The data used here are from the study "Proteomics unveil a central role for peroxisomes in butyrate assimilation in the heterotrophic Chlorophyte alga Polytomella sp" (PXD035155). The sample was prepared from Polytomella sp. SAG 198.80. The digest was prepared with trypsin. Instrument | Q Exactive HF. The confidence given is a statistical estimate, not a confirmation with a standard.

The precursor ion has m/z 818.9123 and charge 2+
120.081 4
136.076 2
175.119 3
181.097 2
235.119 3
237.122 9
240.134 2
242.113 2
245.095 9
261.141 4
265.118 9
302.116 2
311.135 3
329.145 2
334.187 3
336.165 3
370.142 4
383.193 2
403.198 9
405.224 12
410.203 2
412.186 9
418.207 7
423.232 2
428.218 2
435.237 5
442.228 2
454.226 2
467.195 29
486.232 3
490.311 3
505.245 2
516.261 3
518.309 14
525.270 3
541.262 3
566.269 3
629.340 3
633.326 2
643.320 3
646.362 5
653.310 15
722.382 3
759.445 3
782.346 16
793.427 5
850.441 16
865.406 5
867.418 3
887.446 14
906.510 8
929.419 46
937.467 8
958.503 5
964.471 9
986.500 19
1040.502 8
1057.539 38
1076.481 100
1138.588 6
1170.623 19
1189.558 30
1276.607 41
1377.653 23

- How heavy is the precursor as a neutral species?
  Mass (neutral) 1635.810 Da, computed as (m/z − 1.00728) × 2.

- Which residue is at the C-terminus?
  F, phenylalanine.

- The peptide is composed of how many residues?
  A total of 14 residues.

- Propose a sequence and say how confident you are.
  TYFLQPHVAIPM(ox)GF, firm

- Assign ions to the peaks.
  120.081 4 F immonium
136.076 2 Y immonium
175.119 3 n/a
181.097 2 n/a
235.119 3 n/a
237.122 9 a2
240.134 2 n/a
242.113 2 n/a
245.095 9 n/a
261.141 4 n/a
265.118 9 b2
302.116 2 int(PM(ox)G)
311.135 3 n/a
329.145 2 n/a
334.187 3 int(PHV)
336.165 3 n/a
370.142 4 y3
383.193 2 n/a
403.198 9 y4-CH4SO
405.224 12 int(PHVA)
410.203 2 n/a
412.186 9 b3
418.207 7 n/a
423.232 2 n/a
428.218 2 n/a
435.237 5 n/a
442.228 2 n/a
454.226 2 n/a
467.195 29 y4
486.232 3 n/a
490.311 3 n/a
505.245 2 n/a
516.261 3 n/a
518.309 14 int(PHVAI)
525.270 3 b4
541.262 3 n/a
566.269 3 n/a
629.340 3 n/a
633.326 2 n/a
643.320 3 n/a
646.362 5 n/a
653.310 15 n/a
722.382 3 n/a
759.445 3 n/a
782.346 16 n/a
793.427 5 n/a
850.441 16 n/a
865.406 5 n/a
867.418 3 n/a
887.446 14 b7
906.510 8 n/a
929.419 46 n/a
937.467 8 n/a
958.503 5 n/a
964.471 9 n/a
986.500 19 b8
1040.502 8 b9-NH3
1057.539 38 b9
1076.481 100 n/a
1138.588 6 n/a
1170.623 19 b10
1189.558 30 n/a
1276.607 41 n/a
1377.653 23 n/a

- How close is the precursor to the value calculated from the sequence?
  The m/z calculates to 818.9132, so the error is -1.2 ppm.